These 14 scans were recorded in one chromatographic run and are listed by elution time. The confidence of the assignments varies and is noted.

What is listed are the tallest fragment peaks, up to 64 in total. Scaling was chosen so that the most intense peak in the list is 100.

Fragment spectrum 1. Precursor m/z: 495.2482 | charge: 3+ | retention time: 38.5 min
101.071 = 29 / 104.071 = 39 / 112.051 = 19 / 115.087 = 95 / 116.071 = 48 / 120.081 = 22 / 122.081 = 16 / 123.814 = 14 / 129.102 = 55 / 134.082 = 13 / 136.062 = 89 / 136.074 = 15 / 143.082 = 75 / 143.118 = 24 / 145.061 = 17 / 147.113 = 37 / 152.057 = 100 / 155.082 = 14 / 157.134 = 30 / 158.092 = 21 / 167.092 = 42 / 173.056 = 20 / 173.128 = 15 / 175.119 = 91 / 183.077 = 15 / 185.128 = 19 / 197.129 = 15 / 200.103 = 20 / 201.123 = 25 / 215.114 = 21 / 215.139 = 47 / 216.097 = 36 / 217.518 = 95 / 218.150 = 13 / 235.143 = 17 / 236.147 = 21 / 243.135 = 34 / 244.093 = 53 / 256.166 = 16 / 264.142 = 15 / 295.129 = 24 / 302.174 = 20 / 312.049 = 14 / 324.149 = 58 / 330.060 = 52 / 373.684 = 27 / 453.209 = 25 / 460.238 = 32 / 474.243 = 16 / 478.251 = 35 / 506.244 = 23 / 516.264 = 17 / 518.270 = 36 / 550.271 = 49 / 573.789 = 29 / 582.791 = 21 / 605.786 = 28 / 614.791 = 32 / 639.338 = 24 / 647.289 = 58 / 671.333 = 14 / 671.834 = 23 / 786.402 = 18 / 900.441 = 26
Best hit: AALEAQNALH(cam)NM(ox)K
Probability: 0.70
Assignments:
101.071,imm. Q
115.087,a2+
129.102,y1-H2O+
143.082,b2+
147.113,y1+
256.166,b3+
518.270,y9-CH4SO++
550.271,y9++
582.791,y10-CH4SO++
605.786,y10-H2O++
614.791,y10++
639.338,y11-CH4SO++
671.333,y11++
671.834,y11++ iso1
900.441,y7+

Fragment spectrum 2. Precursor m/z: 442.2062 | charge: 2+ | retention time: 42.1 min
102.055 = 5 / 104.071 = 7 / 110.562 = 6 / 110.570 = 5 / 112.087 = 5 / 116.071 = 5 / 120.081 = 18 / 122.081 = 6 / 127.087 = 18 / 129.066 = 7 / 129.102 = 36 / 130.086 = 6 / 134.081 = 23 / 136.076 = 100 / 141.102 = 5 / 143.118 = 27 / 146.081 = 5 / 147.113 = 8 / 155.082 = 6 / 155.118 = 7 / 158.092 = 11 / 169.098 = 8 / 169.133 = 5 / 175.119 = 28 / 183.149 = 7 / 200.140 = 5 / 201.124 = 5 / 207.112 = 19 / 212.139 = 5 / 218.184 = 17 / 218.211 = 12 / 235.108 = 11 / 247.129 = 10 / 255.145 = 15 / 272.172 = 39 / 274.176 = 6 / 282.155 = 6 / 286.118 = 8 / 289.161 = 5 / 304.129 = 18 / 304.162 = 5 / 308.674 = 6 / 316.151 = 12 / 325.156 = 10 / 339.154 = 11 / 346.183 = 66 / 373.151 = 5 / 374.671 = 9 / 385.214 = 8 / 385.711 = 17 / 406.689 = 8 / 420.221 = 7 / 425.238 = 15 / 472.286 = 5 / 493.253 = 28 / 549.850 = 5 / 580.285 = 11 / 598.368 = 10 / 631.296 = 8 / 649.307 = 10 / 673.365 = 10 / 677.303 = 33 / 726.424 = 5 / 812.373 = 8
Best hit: AYS(-h2o)SFGGGR
Probability: 0.90
PTMs: dehydration on S3; Explained intensity: 47%; Bonds covered: 7 of 8
Assignments:
112.087,imm. R-NH3
120.081,imm. F
136.076,imm. Y
158.092,y1-NH3+
175.119,y1+
207.112,a2+
235.108,b2+
247.129,y5++
286.118,b3-H2O+
289.161,y3+
304.129,b3+
316.151,y7-H2O++
325.156,y7++
346.183,y4+
373.151,b4-H2O+
406.689,y8++
493.253,y5+
580.285,y6+
631.296,y7-H2O+
649.307,y7+
812.373,y8+

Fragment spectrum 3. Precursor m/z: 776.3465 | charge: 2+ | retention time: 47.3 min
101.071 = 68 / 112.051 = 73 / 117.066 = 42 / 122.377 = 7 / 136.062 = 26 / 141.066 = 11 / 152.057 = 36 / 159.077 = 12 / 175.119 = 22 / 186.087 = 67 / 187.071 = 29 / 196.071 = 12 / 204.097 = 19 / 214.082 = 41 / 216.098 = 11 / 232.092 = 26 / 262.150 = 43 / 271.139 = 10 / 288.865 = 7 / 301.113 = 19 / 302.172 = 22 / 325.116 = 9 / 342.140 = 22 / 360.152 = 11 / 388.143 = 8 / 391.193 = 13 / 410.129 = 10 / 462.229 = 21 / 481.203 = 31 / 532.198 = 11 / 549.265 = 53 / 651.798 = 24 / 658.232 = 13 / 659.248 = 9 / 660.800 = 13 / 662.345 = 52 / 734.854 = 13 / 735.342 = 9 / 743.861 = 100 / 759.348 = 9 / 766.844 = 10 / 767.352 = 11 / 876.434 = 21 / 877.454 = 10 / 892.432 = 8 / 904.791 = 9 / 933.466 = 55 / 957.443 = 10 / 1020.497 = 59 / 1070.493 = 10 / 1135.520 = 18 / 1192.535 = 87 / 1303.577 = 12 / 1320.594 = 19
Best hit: (cam)-SSQGDSGVDLSAESR
Probability: 0.70
Assignments:
101.071,imm. Q
117.066,a1+
141.066,int SA-H2O
159.077,int SA
175.119,y1+
186.087,int QG
204.097,a2+
214.082,b2-H2O+
216.098,int SQ
232.092,b2+
262.150,y2+
301.113,int QGD
342.140,b3-H2O+
360.152,b3+
388.143,int SQGD
391.193,y3+
462.229,y4+
532.198,b5+
549.265,y5+
651.798,y13-H2O++
658.232,b7-H2O+
660.800,y13++
662.345,y6+
767.352,precursor-H2O++
876.434,y8+
933.466,y9+
1020.497,y10+
1135.520,y11+
1192.535,y12+
1303.577,y13-NH3+
1320.594,y13+

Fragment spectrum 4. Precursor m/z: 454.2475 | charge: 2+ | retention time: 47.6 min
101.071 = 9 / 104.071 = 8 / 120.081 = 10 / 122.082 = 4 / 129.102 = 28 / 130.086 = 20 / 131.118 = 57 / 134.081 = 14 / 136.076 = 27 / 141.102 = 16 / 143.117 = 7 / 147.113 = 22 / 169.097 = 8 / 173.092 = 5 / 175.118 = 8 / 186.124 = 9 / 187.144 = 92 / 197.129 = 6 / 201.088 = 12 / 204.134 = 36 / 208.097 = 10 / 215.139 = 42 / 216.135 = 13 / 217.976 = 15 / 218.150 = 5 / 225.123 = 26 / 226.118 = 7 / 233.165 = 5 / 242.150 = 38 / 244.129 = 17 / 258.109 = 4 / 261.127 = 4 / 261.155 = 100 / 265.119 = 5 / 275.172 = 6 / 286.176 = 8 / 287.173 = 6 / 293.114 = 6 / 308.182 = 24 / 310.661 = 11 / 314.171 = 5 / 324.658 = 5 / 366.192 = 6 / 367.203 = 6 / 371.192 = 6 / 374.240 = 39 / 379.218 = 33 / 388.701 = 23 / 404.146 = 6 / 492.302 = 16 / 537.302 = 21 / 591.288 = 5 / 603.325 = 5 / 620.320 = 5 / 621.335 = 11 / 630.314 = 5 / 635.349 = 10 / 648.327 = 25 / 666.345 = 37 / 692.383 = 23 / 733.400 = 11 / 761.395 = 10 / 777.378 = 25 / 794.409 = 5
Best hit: no peptide assigned

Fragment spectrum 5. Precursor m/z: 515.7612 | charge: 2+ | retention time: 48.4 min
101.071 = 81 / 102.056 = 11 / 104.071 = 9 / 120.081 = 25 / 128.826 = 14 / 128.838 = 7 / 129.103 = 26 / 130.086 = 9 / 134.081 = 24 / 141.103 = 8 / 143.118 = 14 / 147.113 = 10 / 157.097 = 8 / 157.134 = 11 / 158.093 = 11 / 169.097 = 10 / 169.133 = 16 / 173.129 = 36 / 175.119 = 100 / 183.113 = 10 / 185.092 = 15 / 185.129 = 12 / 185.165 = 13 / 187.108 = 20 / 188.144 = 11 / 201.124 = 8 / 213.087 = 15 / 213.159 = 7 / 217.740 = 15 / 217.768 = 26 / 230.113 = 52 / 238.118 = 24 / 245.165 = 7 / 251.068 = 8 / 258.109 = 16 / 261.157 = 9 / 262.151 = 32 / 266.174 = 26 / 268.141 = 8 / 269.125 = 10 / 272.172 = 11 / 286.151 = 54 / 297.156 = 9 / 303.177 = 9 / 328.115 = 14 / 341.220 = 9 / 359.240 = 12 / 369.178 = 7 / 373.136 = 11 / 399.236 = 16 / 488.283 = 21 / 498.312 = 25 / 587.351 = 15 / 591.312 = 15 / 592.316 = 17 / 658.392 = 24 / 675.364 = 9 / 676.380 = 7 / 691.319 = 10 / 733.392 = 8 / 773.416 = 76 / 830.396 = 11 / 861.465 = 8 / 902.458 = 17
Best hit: (cam)-AEDAVEAIR
Probability: 0.70
Competing matches: AE(cam)DAVEAIR, 0.10
Positional isomers that this scan does not fully resolve.
Assignments (first sequence):
101.071,a1+
102.056,imm. E
158.093,y1-NH3+
175.119,y1+
230.113,a2+
258.109,b2+
359.240,y3+
373.136,b3+
488.283,y4+
587.351,y5+
658.392,y6+
773.416,y7+
902.458,y8+

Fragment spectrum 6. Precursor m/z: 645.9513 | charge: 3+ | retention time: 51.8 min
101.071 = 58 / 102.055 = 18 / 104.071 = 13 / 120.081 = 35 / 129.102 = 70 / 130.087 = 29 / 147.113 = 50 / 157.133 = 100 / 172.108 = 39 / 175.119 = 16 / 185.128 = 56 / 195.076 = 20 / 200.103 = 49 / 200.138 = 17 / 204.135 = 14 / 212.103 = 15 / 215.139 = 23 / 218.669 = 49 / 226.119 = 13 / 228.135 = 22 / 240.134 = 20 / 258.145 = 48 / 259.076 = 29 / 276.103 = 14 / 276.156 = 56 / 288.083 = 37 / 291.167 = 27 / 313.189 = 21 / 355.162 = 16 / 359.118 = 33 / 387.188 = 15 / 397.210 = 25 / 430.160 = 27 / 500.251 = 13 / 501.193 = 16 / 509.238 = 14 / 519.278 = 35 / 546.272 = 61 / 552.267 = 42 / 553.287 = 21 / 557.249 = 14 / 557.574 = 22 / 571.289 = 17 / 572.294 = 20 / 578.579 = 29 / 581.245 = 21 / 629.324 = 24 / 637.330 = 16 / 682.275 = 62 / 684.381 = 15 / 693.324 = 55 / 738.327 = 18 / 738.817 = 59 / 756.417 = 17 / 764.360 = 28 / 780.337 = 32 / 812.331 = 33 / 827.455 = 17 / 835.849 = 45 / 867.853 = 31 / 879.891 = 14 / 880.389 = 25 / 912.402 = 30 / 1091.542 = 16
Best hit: LAQM(ox)ISDH(cam)NDADFEEK
Probability: 0.55
Competing matches: LAQM(ox)ISDHND(cam)ADFEEK, 0.15
Positional isomers that this scan does not fully resolve.
Assignments (first sequence):
101.071,imm. Q
102.055,imm. E
120.081,imm. F
129.102,y1-H2O+
130.087,y1-NH3+
147.113,y1+
157.133,a2+
185.128,b2+
258.145,y2-H2O+
276.156,y2+
313.189,b3+
387.188,y3-H2O+
552.267,y4+
581.245,y9++
682.275,y11++
738.327,y6+
738.817,y12++
780.337,y13-CH4SO++
812.331,y13++
867.853,y14-NH3++

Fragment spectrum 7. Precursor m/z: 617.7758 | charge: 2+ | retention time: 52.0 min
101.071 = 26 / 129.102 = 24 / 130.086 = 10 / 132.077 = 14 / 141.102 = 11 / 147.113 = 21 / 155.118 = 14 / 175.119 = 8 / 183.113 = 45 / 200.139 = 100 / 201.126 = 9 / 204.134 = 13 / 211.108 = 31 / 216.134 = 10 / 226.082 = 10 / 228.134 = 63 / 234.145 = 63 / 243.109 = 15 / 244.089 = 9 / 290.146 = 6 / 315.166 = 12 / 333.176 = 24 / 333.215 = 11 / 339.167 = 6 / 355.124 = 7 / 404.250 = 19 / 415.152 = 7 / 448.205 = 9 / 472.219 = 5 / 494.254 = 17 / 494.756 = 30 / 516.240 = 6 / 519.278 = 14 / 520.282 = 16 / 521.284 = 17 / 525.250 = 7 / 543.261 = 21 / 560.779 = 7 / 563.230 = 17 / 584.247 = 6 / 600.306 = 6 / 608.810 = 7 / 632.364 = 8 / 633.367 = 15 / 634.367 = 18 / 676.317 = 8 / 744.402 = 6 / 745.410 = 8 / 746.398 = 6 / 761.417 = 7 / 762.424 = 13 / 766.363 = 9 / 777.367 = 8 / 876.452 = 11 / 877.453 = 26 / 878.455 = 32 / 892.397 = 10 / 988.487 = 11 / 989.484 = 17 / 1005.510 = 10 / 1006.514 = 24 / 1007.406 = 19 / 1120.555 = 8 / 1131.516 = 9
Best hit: NLDDTIDDE(cam)K
Probability: 0.75
Assignments:
129.102,y1-H2O+
130.086,y1-NH3+
147.113,y1+
200.139,a2+
211.108,b2-NH3+
228.134,b2+
315.166,a3+
333.176,y2+
448.205,y3+
563.230,y4+
676.317,y5+
777.367,y6+
892.397,y7+
1007.406,y8+

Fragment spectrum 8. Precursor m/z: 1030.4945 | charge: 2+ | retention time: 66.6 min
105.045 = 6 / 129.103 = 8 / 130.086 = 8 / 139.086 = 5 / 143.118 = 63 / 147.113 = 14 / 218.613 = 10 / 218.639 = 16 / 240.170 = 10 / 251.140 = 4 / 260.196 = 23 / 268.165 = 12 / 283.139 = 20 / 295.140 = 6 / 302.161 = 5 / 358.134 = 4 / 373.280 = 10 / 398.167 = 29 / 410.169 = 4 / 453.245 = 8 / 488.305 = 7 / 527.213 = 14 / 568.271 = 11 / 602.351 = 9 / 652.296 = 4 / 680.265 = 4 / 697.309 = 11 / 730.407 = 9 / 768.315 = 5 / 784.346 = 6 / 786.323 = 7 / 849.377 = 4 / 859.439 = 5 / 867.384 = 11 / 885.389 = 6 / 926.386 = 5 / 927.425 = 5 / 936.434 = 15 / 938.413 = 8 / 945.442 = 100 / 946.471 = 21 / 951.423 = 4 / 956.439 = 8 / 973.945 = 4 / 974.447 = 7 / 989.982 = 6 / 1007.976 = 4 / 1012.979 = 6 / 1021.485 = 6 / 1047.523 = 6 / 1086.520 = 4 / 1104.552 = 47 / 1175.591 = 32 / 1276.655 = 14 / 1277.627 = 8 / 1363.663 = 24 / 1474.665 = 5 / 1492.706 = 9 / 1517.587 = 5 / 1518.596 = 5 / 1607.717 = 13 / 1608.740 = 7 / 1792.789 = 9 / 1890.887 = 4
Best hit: (cam)-LPGQDESTAGTSEQNDILK
Probability: 0.65
Assignments:
129.103,y1-H2O+
130.086,y1-NH3+
143.118,a1+
147.113,y1+
240.170,a2+
260.196,y2+
268.165,b2+
283.139,int PGQ
358.134,int QND
373.280,y3+
398.167,int PGQD
453.245,b4+
488.305,y4+
568.271,b5+
602.351,y5+
697.309,b6+
730.407,y6+
784.346,b7+
859.439,y7+
867.384,b8-H2O+
885.389,b8+
936.434,y18-H2O++
938.413,b9-H2O+
945.442,y18++
946.471,y8+
956.439,b9+
1021.485,precursor-H2O++
1047.523,y9+
1104.552,y10+
1175.591,y11+
1276.655,y12+
1363.663,y13+
1492.706,y14+
1607.717,y15+
1792.789,y17+

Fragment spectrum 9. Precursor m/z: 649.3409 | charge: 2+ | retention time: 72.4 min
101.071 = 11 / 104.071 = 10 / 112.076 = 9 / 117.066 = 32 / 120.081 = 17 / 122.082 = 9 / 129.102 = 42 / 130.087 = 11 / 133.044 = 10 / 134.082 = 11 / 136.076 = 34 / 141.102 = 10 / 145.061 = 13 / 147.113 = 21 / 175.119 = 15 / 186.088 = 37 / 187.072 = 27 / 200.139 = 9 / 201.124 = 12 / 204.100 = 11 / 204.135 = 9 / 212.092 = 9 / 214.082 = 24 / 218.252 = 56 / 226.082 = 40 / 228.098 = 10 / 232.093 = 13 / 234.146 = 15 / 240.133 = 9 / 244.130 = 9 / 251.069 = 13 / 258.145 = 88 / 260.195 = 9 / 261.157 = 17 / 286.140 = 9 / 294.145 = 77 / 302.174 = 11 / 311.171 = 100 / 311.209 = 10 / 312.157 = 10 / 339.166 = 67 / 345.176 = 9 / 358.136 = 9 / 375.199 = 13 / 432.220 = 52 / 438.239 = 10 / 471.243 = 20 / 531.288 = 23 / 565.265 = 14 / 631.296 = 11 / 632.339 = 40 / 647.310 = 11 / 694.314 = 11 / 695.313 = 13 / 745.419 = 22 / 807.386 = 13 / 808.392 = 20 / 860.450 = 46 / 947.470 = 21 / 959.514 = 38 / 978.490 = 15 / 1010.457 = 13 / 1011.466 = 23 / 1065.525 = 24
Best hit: D(-h2o)QIVDLTVGNNK
Probability: 0.90
PTMs: dehydration on D1; Explained intensity: 46%; Bonds covered: 10 of 11
Assignments:
101.071,imm. Q
129.102,y1-H2O+
130.087,y1-NH3+
147.113,y1+
226.082,b2+
240.133,int TVG-H2O
244.130,y2-NH3+
258.145,int TVG
261.157,y2+
311.171,a3+
339.166,b3+
375.199,y3+
432.220,y4+
438.239,b4+
531.288,y5+
632.339,y6+
745.419,y7+
860.450,y8+
959.514,y9+

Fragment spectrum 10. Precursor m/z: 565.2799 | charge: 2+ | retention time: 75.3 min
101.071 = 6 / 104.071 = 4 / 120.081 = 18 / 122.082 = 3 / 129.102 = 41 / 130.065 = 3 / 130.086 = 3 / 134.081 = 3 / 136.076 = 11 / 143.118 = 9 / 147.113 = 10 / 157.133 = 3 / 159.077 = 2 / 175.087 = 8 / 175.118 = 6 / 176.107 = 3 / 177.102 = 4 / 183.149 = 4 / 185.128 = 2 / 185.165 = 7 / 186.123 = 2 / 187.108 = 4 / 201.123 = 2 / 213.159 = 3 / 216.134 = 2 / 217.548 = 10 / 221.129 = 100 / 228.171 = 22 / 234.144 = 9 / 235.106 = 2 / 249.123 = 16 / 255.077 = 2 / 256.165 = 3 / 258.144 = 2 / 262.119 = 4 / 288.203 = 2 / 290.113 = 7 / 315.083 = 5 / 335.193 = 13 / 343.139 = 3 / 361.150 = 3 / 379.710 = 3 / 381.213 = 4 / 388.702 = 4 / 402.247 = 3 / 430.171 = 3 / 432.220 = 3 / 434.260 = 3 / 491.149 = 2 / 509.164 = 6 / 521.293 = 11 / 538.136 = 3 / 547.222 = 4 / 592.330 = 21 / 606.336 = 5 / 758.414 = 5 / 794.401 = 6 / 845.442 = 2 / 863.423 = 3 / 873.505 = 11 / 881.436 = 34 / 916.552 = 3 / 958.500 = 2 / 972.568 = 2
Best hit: TFSW(ox)ASVTSK
Probability: 0.90
PTMs: oxidation on W4; Explained intensity: 64%; Bonds covered: 8 of 9
Assignments:
120.081,imm. F
129.102,y1-H2O+
130.086,y1-NH3+
147.113,y1+
159.077,int AS
187.108,int SV
201.123,int VT
216.134,y2-H2O+
221.129,a2+
234.144,y2+
235.106,int FS
249.123,b2+
258.144,int ASV
262.119,int SW(ox)-CO
290.113,int SW(ox)
335.193,y3+
343.139,int SW(ox)A-H2O
361.150,int SW(ox)A
388.702,y7-H2O++
432.220,y8-H2O++
434.260,y4+
521.293,y5+
592.330,y6+
794.401,y7+
863.423,y8-H2O+
881.436,y8+

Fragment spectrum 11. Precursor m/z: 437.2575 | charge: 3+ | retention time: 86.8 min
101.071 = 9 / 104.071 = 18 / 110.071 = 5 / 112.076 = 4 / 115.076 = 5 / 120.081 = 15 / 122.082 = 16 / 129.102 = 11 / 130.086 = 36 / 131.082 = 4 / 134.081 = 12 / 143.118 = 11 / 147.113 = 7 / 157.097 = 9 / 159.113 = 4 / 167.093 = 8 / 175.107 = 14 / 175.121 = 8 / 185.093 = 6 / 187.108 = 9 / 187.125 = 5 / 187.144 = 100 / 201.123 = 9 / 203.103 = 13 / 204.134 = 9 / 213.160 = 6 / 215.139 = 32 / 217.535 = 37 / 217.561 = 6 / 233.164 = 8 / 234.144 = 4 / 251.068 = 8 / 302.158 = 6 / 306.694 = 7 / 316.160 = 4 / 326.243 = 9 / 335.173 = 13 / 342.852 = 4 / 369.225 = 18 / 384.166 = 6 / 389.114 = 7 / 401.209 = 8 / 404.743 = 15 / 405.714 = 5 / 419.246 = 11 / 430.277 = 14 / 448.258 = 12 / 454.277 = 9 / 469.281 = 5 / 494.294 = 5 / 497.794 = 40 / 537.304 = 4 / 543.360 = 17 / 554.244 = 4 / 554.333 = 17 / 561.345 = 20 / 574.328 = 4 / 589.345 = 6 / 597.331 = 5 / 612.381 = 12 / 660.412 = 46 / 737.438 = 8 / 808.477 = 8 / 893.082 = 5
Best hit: TTISVAH(cam)LLAAR
Probability: 0.90
PTMs: carbamidomethylation on H7; Explained intensity: 24%; Bonds covered: 8 of 11
Assignments:
110.071,imm. H
175.107,a2+
175.121,y1+
185.093,b2-H2O+
203.103,b2+
369.225,y6++
404.743,y7++
430.277,y4+
454.277,y8++
497.794,y9++
543.360,y5+
554.333,y10++
737.438,y6+
808.477,y7+

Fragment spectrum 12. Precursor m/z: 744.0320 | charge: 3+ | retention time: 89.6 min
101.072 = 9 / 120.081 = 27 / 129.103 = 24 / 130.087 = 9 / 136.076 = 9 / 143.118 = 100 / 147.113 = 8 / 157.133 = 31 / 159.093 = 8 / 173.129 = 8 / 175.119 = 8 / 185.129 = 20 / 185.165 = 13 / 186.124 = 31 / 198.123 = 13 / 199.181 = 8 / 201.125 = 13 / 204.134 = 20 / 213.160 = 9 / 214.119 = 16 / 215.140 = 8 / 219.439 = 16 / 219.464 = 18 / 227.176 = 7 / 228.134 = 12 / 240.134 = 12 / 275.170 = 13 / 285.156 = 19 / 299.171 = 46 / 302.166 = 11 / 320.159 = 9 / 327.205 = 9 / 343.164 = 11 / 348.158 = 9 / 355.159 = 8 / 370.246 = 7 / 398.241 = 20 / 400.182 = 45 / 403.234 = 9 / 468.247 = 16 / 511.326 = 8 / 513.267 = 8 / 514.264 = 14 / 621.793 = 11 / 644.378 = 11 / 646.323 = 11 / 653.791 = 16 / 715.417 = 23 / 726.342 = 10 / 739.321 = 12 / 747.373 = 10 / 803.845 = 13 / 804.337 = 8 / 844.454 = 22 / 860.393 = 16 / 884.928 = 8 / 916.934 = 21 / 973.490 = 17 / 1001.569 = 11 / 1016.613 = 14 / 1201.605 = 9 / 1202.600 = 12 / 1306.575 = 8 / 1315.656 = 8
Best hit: AINVLLEGNPDTHSW(kyn)EM(ox)VGK
Probability: 0.35
Assignments:
129.103,y1-H2O+
130.087,y1-NH3+
147.113,y1+
157.133,a2+
159.093,imm. W
185.129,b2+
186.124,y2-H2O+
204.134,y2+
299.171,b3+
327.205,int INV
370.246,a4+
398.241,b4+
511.326,b5+
621.793,y11-CH4SO++
653.791,y11++
739.321,y13++
803.845,y14++
860.393,y15++
884.928,y16-CH4SO++
916.934,y16++
1306.575,y11+

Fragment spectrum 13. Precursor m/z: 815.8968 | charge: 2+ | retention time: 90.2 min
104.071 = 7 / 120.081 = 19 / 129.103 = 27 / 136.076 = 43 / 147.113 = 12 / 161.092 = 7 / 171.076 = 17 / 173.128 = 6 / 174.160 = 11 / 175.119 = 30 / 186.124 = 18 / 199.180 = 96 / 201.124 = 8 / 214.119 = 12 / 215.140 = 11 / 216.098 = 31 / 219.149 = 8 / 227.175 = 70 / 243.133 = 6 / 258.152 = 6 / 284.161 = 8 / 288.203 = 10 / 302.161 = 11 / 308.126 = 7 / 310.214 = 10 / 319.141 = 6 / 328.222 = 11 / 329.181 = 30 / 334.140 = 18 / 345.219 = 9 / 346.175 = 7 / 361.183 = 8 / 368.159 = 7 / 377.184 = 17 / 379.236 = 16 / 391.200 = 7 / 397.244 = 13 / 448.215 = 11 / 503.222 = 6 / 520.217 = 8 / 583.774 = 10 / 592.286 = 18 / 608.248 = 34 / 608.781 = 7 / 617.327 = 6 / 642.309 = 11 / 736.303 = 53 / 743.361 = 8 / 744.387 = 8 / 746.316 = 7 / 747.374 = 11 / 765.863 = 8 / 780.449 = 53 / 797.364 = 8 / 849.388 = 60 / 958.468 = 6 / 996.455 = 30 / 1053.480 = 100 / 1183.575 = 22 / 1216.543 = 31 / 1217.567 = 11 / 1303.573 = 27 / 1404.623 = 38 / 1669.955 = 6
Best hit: LLTSYGFIQC(cam)SE(cam)R
Probability: 0.90
PTMs: carbamidomethylation on C10 and carbamidomethylation on E12; Explained intensity: 60%; Bonds covered: 11 of 12
Assignments:
120.081,imm. F
136.076,imm. Y
175.119,y1+
199.180,a2+
215.140,int LT
227.175,b2+
308.126,int SYG
310.214,b3-H2O+
328.222,b3+
361.183,y2+
368.159,int YGF
397.244,b4-H2O+
448.215,y3+
608.248,y4+
608.781,y9++
617.327,b6-H2O+
736.303,y5+
849.388,y6+
996.455,y7+
1053.480,y8+
1183.575,b10+
1216.543,y9+
1303.573,y10+
1404.623,y11+

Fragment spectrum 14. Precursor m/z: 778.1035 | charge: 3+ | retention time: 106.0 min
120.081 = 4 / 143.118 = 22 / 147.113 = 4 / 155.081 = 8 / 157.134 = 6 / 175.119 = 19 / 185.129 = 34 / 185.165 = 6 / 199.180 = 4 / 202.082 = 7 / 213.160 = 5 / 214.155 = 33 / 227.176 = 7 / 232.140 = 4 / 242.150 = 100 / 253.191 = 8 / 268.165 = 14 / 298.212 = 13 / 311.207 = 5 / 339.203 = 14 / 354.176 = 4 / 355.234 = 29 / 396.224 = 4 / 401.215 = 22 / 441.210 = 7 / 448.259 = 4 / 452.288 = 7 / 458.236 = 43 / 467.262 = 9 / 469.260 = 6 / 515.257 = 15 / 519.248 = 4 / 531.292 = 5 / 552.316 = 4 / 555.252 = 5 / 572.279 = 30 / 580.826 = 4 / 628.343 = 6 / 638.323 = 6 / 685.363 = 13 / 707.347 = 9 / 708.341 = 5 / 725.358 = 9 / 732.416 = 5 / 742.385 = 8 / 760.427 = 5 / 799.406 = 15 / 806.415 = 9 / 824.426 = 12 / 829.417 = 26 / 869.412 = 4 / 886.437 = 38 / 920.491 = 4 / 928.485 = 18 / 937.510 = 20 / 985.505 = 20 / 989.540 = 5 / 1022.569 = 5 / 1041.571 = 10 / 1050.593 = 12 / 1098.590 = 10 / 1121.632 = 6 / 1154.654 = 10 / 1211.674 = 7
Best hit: IAIPGLAGAGNSVLLVSNLNPE(cam)R
Probability: 0.70
Assignments:
157.134,a2+
175.119,y1+
185.129,b2+
242.150,int GLA
268.165,int IPG
298.212,b3+
339.203,int AIPG
396.224,int PGLAG
441.210,y3-NH3+
452.288,b5+
458.236,y3+
467.262,int PGLAGA
555.252,y4-NH3+
572.279,y4+
685.363,y5+
799.406,y6+
869.412,y7-NH3+
886.437,y7+
985.505,y8+
1022.569,b12+
1098.590,y9+
1121.632,b13+
1211.674,y10+

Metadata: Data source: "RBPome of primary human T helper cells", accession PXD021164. Sample source (organism): Homo sapiens. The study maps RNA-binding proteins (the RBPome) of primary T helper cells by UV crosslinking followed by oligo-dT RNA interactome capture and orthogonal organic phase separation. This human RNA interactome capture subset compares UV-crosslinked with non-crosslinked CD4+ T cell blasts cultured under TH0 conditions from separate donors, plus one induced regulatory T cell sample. Sample details: material: CD4+ T helper cells (TH0 culture); treatment: UV crosslinking; extract: oligo-dT RNA interactome capture eluate, RNase treated. Peptides were generated by digestion with trypsin. Acquisition details: instrument Q Exactive HF, fragmentation HCD.